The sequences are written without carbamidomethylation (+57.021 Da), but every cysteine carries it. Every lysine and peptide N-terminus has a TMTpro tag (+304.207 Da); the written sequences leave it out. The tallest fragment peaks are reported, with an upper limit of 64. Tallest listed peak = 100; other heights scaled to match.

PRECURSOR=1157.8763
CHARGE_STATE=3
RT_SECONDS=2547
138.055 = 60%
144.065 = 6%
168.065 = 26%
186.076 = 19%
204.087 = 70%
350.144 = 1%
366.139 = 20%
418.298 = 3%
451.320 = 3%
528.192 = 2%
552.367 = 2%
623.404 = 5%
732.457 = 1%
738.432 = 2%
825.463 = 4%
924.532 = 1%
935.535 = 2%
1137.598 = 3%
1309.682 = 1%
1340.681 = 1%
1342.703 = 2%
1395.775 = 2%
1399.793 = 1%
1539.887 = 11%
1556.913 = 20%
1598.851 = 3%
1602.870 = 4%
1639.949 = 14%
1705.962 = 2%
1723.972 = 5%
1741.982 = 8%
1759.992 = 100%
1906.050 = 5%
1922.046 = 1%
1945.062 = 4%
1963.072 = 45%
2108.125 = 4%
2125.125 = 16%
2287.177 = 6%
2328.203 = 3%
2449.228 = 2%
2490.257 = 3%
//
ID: ITNVSDATK carrying about 1915 Da of N-glycan of unsettled composition
Estimated confidence: 90%
Close rivals: none
Observed mass: 3470.607 Da
What each peak is:
mz,ion
1759.992,Y1
204.087,HexNAc oxonium
138.055,HexNAc fragment oxonium
1963.072,Y2
168.065,HexNAc-2H2O oxonium
1556.913,Y0
366.139,HexHexNAc oxonium
186.076,HexNAc-H2O oxonium
2125.125,Y3
2287.177,Y4
144.065,HexNAc fragment oxonium
623.404,y3
1906.050,Y1+Fuc
825.463,y5
418.298,b1
451.320,y1
552.367,y2
528.192,Hex2HexNAc oxonium
2449.228,Y5
738.432,y4
924.532,y6
732.457,b4

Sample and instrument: The sample originates from Rattus norvegicus. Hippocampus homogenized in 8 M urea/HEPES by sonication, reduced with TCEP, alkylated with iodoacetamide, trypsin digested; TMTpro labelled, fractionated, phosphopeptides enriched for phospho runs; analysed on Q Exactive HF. The digesting enzyme was trypsin. The measurements were made on Q Exactive HF.